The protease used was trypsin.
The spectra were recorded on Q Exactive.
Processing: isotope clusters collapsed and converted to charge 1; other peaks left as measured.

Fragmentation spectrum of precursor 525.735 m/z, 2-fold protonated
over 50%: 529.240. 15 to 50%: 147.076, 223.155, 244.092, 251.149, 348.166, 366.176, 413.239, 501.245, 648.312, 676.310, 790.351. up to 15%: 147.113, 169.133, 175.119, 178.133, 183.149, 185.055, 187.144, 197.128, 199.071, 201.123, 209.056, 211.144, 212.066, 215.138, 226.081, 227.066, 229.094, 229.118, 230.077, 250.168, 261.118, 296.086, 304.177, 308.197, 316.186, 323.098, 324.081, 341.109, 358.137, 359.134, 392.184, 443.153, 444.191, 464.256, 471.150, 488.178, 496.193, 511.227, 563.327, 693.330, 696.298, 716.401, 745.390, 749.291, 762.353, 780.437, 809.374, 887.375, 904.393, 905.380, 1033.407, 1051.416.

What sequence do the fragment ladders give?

The neutral mass of the precursor (m/z 525.735, 2+) is 1049.455 Da.

Here is the b series, read from the N-terminus and starting from a proton (1.007):
b2 251.149: +250.142 = a gap that fits H + L/I (order open)
b3 366.176: +115.027 = D
b4 529.240: +163.064 = Y
b5 676.310: +147.070 = F
b6 790.351: +114.041 = N
b7 904.393: +114.042 = N
Whole peptide (MH+, less water) minus the last b ion: 128.06 = Q

These steps get as far as <250.142>DYFNNQ, leaving the gaps open.

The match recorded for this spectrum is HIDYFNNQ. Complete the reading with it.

- HI: calculated 250.143, observed 250.142
The peptide's calculated mass is 1049.457 Da.

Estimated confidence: 0.99
Assigned peaks:
b4: 529.240
b5: 676.310
b3: 366.176
b2: 251.149
a2: 223.155
a4: 501.245
b6: 790.351
b3-H2O: 348.166
a5: 648.312
y2-NH3: 244.092
y1: 147.076
y2: 261.118
b7: 904.393
y3-NH3: 358.137
a6: 762.353
b7-NH3²⁺: 444.191
b4-H2O: 511.227
NN internal: 229.094
ID-CO internal: 201.123
ID internal: 229.118